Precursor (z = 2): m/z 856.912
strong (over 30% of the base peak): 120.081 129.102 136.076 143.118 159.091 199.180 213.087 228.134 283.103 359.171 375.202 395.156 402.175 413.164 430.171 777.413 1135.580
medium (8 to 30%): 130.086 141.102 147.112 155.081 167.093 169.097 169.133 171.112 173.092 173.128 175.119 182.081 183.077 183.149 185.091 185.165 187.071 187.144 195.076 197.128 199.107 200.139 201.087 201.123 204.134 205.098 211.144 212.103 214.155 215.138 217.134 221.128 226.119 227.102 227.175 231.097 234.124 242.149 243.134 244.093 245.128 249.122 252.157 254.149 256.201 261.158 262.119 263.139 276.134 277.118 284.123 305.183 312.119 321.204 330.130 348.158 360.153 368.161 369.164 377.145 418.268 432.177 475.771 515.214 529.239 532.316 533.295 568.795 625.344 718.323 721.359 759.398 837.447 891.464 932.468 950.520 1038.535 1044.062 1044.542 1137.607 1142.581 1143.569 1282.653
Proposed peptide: unassigned
Observed mass: 1711.809 Da

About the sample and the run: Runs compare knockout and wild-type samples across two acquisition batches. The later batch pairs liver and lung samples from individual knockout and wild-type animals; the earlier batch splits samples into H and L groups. Conditions of this sample: genotype: wild type; material: liver. Digestion was done with trypsin. For these spectra the fragmentation method was HCD.